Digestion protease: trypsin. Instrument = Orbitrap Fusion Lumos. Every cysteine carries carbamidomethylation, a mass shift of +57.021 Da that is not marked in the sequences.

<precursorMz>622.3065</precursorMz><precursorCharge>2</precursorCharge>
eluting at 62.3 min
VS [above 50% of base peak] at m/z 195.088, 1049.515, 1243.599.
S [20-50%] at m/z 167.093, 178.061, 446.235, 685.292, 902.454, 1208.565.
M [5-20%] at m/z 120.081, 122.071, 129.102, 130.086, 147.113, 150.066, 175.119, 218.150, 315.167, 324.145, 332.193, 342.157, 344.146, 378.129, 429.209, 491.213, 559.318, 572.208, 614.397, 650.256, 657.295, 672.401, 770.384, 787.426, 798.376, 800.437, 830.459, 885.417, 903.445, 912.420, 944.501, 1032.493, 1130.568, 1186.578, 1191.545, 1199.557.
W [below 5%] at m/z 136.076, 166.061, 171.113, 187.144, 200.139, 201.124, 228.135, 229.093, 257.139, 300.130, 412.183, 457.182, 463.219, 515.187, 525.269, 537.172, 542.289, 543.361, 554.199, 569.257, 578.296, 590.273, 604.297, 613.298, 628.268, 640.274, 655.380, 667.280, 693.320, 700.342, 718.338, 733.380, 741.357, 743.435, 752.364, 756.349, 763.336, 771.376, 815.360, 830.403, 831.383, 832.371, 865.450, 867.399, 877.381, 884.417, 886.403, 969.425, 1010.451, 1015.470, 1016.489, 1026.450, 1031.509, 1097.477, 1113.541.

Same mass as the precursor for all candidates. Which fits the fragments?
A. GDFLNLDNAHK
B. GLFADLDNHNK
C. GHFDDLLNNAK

C, that is, GHFDDLLNNAK. The counts of b and y ions that match are 2 for A, 3 for B and 19 for C.

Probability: 99%
Ions assigned:
ion	m/z
imm(F)	120.081
y1-H2O+	129.102
y1-NH3+	130.086
y1+	147.113
a2+	167.093
b2+	195.088
y2-H2O+	200.139
y2-NH3+	201.124
y2+	218.150
internal LN	228.135
internal NN	229.093
internal NNA	300.130
y3-NH3+	315.167
b3-H2O+	324.145
y3+	332.193
b3+	342.157
internal DDL	344.146
internal FDD	378.129
y4-NH3+	429.209
y4+	446.235
b4+	457.182
internal FDDL	491.213
internal HFDD	515.187
y9++	525.269
y5-NH3+	542.289
b5-H2O+	554.199
y5+	559.318
b5+	572.208
precursor-H2O++	613.298
y6-NH3+	655.380
a6+	657.295
b6-H2O+	667.280
y6+	672.401
b6+	685.292
a7+	770.384
y7+	787.426
b7+	798.376
y8-NH3+	885.417
y8+	902.454
b8+	912.420
b9+	1026.450
y9-H2O+	1031.509
y9-NH3+	1032.493
y9+	1049.515
y10+	1186.578
precursor+	1243.599